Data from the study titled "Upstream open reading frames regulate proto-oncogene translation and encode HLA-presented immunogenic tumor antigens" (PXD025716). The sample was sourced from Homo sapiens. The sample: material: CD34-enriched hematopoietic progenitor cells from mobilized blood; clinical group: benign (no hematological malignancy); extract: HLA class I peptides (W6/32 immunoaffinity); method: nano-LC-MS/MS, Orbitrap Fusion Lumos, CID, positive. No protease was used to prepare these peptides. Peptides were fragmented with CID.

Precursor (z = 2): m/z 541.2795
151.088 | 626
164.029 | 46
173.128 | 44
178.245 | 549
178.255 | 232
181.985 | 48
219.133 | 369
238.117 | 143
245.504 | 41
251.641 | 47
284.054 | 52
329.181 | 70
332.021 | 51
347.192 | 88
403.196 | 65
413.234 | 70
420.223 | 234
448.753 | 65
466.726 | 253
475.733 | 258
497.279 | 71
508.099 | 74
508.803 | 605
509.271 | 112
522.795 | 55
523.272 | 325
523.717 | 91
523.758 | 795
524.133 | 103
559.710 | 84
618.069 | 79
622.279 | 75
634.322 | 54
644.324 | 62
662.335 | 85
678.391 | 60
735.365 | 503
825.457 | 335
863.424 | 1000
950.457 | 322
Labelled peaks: 219.133: y2; 329.181: y3-H2O; 347.192: y3; 403.196: b3-NH3; 420.223: b3; 466.726: b8-H2O++; 475.733: b8++; 622.279: b5; 644.324: y6-H2O; 662.335: y6; 735.365: b6; 863.424: b7; 950.457: b8
Proposed peptides:
- KYQDSLQSI - 99%
Formula: C47H76N12O17
Calculated mass: 1080.5451 Da
Mass error: -0.6 ppm
Precursor neutral mass: 1080.544 Da
Order taken from the database: K1-Q3, D4-S5